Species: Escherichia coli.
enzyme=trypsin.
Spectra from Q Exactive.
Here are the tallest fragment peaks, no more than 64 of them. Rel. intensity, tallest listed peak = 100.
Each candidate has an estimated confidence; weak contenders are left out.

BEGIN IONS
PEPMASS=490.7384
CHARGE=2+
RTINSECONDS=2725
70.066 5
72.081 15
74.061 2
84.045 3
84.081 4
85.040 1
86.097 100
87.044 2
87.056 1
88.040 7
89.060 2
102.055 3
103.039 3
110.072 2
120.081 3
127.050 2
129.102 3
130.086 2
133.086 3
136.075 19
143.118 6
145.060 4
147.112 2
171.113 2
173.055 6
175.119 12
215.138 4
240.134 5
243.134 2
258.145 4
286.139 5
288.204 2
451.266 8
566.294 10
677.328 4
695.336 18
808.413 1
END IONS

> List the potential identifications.
DGLEDYIR - firm

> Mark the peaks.
* 84.045 = E-H2O immonium
* 86.097 = L/I immonium
* 88.040 = a(1)
* 102.055 = E immonium
* 136.075 = Y immonium
* 143.118 = internal GL-CO
* 145.060 = a(2)
* 171.113 = internal GL
* 173.055 = b(2)
* 175.119 = y(1)
* 215.138 = internal LE-CO
* 243.134 = internal LE
* 258.145 = a(3)
* 286.139 = b(3)
* 288.204 = y(2)
* 451.266 = y(3)
* 566.294 = y(4)
* 677.328 = y(5)-H2O
* 695.336 = y(5)
* 808.413 = y(6)

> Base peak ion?
The ion L/I immonium accounts for m/z 86.097: the immonium ion of leucine or isoleucine.

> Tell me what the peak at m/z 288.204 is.
mz=288.204; ion=y(2); description=the last 2 residues (IR), charge 1+

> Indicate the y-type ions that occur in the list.
y1, y2, y3, y4, y5 and y6.